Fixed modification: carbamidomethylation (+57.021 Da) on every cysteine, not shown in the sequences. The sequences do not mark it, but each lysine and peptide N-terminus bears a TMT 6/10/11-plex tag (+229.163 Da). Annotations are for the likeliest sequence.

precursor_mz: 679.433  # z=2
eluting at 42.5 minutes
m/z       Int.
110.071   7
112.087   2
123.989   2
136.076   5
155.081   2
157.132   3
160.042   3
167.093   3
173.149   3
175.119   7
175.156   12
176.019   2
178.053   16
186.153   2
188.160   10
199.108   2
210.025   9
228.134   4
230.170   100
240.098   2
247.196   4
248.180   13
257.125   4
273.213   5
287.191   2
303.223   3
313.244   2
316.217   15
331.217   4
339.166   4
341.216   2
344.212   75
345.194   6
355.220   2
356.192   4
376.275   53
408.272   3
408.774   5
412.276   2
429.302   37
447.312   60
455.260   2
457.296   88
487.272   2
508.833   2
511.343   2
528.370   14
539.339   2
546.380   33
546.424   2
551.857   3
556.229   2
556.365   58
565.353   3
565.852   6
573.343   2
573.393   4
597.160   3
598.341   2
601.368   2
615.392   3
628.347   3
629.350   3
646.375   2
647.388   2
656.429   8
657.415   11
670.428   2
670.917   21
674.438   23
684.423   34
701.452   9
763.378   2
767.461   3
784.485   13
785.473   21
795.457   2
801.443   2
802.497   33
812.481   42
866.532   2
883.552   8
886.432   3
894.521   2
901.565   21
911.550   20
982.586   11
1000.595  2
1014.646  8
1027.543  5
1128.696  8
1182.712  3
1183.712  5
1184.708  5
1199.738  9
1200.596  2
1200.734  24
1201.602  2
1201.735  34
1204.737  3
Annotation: internal-VQ = 228.134, cleaved tag = 230.170, internal-QQ = 257.125, a(1) = 316.217, internal-LVQ = 341.216, b(1) = 344.212, internal-VQQ = 356.192, y(1) = 376.275, a(2) = 429.302, y(2) = 447.312, internal-VQQV = 455.260, b(2) = 457.296, a(3) = 528.370, b(3)-NH3 = 539.339, y(3) = 546.380, b(3) = 556.365, y(4)-H2O = 656.429, y(4)-NH3 = 657.415, p-H2O++ = 670.428, p-NH3++ = 670.917, y(4) = 674.438, b(4) = 684.423, a(5) = 784.485, y(5)-NH3 = 785.473, b(5)-NH3 = 795.457, y(5) = 802.497, b(5) = 812.481, a(6) = 883.552, b(6)-NH3 = 894.521, y(6) = 901.565, b(6) = 911.550, b(7) = 982.586, y(7) = 1014.646
Rank 1: NLVQQVAK - high, 99%
Matched intensity: 73%
Measured neutral mass: 1356.851 Da
Likely also present: TPEAEEIIAR, charge 2, m/z 679.38; its peaks: y(1) = 175.119, y(5) = 601.368, b(4) = 628.347, y(7) = 801.443, b(6) = 886.432, y(9) = 1027.543

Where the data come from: Protease: trypsin.